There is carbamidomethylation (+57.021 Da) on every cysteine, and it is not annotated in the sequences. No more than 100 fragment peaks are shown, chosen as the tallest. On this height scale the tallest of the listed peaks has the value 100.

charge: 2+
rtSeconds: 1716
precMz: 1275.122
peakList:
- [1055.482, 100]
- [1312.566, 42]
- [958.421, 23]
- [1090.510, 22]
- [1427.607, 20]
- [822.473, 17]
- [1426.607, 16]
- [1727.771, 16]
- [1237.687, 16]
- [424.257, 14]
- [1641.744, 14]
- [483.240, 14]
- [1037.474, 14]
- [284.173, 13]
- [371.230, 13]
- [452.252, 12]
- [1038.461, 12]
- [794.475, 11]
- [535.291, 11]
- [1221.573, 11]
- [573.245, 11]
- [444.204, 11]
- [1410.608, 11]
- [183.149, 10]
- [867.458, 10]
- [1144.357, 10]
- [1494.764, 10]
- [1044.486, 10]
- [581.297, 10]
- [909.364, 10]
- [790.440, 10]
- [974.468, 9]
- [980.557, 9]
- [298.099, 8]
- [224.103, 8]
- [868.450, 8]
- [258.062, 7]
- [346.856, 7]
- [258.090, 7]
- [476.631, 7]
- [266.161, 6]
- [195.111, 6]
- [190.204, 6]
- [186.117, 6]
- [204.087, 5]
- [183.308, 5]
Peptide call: KLEPSGPISTINPCPPCKECHK
Probability: 0.90
Modified residues: only the fixed ones
Elemental formula: C108H177N31O34S3
Calculated monoisotopic mass: 2548.2236 Da
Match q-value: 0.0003
Identified fragments: 195.111 = int PP | 258.090 = int PC | 266.161 = y2-H2O | 284.173 = y2 | 298.099 = int CH | 371.230 = b3 | 444.204 = y3 | 452.252 = int PSGPI | 483.240 = int PPCK | 573.245 = y4 | 794.475 = a8 | 822.473 = b8 | 958.421 = y7 | 1037.474 = y8-H2O | 1038.461 = y8-NH3 | 1055.482 = y8 | 1237.687 = b12 | 1312.566 = y10 | 1426.607 = y11 | 1427.607 = y11 isotope | 1494.764 = b14 | 1727.771 = y14

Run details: Digested with trypsin. Peptides were fragmented with HCD and the spectra were recorded on Q Exactive.